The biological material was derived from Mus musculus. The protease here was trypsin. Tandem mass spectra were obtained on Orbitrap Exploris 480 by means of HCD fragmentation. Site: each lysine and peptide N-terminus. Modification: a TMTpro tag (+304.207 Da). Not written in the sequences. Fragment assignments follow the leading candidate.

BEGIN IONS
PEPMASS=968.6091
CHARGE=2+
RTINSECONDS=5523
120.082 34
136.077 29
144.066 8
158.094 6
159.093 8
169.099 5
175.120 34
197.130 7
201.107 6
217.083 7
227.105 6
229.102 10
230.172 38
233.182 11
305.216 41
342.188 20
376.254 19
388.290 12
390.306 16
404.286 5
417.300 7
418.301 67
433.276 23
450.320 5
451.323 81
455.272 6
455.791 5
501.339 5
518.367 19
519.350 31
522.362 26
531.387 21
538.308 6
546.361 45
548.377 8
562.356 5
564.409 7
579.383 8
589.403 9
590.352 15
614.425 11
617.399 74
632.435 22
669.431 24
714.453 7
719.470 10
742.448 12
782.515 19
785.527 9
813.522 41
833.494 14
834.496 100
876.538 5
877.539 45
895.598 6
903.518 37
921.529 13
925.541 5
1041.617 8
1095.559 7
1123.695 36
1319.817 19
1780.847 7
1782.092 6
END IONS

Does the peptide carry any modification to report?
The answer is no.

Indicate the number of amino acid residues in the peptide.
13 amino acid residues.

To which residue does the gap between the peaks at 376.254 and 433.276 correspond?
The peaks are 57.022 apart, matching glycine (G) with residue mass 57.021.

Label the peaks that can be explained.
451.323: y1; 522.362: y2; 669.431: y3; 782.515: y4; 895.598: y5; 1123.695: y7; 562.356: y7 2+; 1319.817: y9; 376.254: b1; 433.276: b2; 546.361: b3; 617.399: b4; 714.453: b5; 813.522: b6; 1041.617: b8; 518.367: a3; 589.403: a4; 785.527: a6; 342.188: int(PMI); 455.272: int(PMII); 538.308: int(PVPMI); 120.082: Imm-F; 305.216: cleaved tag

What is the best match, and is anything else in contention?
* AGLAPVPMIIFAK | 99%

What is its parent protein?
Uroporphyrinogen decarboxylase (Urod, P70697), residues 251 to 263.

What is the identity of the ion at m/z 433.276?
m/z 433.276 is assigned as b2, that is, the first 2 residues (AG), charge 1+.

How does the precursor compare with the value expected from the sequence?
Error in ppm: +8.3 (calculated m/z 968.6011).